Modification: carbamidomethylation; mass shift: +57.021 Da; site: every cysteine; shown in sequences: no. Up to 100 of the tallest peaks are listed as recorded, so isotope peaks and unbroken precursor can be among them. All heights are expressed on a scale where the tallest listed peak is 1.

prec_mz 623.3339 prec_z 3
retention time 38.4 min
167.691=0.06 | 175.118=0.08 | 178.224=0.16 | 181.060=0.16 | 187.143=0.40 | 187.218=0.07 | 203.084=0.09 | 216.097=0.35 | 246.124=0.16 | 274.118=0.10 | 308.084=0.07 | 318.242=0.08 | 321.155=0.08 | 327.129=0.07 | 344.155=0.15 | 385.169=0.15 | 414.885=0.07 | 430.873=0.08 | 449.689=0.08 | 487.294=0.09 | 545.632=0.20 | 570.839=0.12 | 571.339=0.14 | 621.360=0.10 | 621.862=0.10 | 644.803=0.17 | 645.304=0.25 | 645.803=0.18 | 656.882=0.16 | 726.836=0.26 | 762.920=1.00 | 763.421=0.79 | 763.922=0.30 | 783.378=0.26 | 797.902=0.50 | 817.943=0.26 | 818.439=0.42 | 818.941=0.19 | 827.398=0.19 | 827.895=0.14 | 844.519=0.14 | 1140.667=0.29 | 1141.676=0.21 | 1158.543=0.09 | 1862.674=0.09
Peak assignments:
ion	m/z
y14++	762.920
y14++ iso1	763.421
y15-NH3++	818.439
b2	216.097
y14++ iso2	763.922
y10	1140.667
y15-H2O++	817.943
y10 iso1	1141.676
y15-NH3++ iso1	818.941
y12++	656.882
b3	344.155
internal-PDAT	385.169
y7	844.519
y10++ iso1	571.339
y10++	570.839
y11++	621.360
y11++ iso1	621.862
b3-NH3	327.129
Proposed peptide: SQQPDATPAQIVSRLEK
Confidence: 0.90
Next best: none in contention
Modified residues: none
Elemental formula: C79H134N24O28
Cleavages seen: 6 of 16
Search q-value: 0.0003
Species: Mycolicibacterium smegmatis
Order taken from the database: S1-Q2, P4-D5, P8-Q10, I11-K17

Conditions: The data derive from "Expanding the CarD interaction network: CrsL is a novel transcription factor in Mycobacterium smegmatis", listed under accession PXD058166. Organism(s): Mycolicibacterium smegmatis. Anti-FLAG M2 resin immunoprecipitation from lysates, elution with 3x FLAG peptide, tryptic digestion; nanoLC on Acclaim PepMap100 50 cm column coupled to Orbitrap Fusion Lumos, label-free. The sample: material: cells; genotype: wild type (untagged); time: stationary phase (24 h); medium: Middlebrook 7H9 with 0.2% glycerol and 0.05% Tween 80; extract: anti-FLAG immunoprecipitation eluate. Proteins were proteolysed with trypsin. Fragmentation: HCD; instrument: Orbitrap Fusion Lumos.